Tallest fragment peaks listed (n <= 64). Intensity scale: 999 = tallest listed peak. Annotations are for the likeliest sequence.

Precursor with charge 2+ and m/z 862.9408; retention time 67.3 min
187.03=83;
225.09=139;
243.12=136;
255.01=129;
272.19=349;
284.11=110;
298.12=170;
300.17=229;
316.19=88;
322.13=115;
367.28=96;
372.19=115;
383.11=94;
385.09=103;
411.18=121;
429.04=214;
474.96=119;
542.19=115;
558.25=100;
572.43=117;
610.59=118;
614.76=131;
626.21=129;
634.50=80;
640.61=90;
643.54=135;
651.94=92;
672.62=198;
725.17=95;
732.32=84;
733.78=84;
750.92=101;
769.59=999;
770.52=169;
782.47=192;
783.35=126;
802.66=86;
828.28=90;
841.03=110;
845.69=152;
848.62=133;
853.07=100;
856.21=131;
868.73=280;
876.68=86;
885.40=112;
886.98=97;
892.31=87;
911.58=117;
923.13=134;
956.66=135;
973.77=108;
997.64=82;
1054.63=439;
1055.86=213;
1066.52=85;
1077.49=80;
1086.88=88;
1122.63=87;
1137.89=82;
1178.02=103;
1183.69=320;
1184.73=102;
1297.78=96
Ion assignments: 187.03 -> b2 | 272.19 -> y2 or a3 | 300.17 -> b3 | 367.28 -> y3-18 | 411.18 -> b4-18 | 542.19 -> b5 | 643.54 -> a6 | 672.62 -> y6 | 769.59 -> y7 | 770.52 -> y7 13C | 868.73 -> y8 | 956.66 -> b9 | 997.64 -> y9 | 1054.63 -> y10 | 1183.69 -> y11 | 1184.73 -> y11 13C
Possible identities:
- GEIELEGEVPESALPR (prob. 99%)
Mods: none; Monoisotopic mass: 1723.8628 Da; Measured neutral mass: 1723.867 Da

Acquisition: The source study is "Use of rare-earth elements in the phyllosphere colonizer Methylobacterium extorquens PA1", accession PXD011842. The biological source of the sample is Methylorubrum extorquens PA1. The sample: strain: PA1; material: bacterial cells; setting: in planta (Arabidopsis thaliana phyllosphere). The digesting enzyme was trypsin. Spectra from Orbitrap Fusion, fragmentation method HCD. Fragments were measured at unit resolution, so match them within 0.5 m/z.